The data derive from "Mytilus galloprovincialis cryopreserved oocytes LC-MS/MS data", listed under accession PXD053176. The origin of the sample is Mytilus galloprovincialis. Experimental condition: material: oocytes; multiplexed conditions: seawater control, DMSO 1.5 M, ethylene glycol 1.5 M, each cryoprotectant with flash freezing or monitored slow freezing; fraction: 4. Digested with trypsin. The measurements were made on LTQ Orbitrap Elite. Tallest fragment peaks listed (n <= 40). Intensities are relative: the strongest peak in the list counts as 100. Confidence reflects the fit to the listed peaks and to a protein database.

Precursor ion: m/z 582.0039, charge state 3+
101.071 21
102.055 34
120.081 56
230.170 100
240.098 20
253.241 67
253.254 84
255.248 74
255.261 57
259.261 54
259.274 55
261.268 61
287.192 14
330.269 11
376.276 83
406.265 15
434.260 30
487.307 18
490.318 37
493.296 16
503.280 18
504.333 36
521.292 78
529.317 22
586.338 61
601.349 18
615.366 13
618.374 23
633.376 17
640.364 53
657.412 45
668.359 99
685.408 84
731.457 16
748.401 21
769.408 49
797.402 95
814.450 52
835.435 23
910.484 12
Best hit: [TMT6plex]-LADGVEQALQNK[TMT6plex] - 0.99
Share of listed intensity explained: 39%
Bond coverage: 8 of 11
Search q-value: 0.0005
Protein match: FACT complex subunit (MGAL_10B088394, A0A8B6CNF8)
Location: 218-229
Marked peaks: imm. Q = 101.071; imm. E = 102.055; cleaved tag = 230.170; y1+ = 376.276; y2+ = 490.318; y7-H2O++ = 521.292; b3+ = 529.317; b4+ = 586.338; y3-NH3+ = 601.349; y3+ = 618.374; a5+ = 657.412; b5+ = 685.408; y4+ = 731.457; b6+ = 814.450